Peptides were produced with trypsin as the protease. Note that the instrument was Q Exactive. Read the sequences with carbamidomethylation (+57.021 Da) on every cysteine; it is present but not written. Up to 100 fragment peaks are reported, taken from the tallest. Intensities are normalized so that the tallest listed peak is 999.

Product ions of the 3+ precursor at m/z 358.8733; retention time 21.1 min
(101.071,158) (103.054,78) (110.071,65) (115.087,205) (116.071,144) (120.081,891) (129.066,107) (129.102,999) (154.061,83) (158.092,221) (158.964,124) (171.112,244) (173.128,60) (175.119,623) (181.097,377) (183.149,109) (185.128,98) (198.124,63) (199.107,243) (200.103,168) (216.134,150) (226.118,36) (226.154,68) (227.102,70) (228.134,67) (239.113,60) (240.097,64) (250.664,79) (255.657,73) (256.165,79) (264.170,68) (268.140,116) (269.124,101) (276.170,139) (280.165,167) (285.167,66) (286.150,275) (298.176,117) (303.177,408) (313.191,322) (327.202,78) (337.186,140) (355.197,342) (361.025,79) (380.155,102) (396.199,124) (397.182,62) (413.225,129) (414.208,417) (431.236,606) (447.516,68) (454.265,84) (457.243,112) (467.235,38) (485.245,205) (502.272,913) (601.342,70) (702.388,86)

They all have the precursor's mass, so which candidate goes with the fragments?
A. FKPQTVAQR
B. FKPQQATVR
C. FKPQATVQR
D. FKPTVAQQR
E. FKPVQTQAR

Select D (FKPTVAQQR). How many b and y ions match? 4 for A, 3 for B, 5 for C, 7 for D and 3 for E.

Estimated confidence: 0.98
Marked peaks: 101.071: imm Q | 120.081: imm F | 158.092: y1-NH3 | 171.112: internal VA | 175.119: y1 | 181.097: internal PT-H2O | 199.107: internal PT | 200.103: internal AQ | 226.154: internal KP | 276.170: b2 | 280.165: internal PTV-H2O | 285.167: y2-H2O | 286.150: y2-NH3 | 298.176: internal PTV | 303.177: y2 | 327.202: internal KPT | 413.225: y3-H2O | 414.208: y3-NH3 | 431.236: y3 | 457.243: b4-NH3 | 485.245: y4-NH3 | 502.272: y4 | 601.342: y5 | 702.388: y6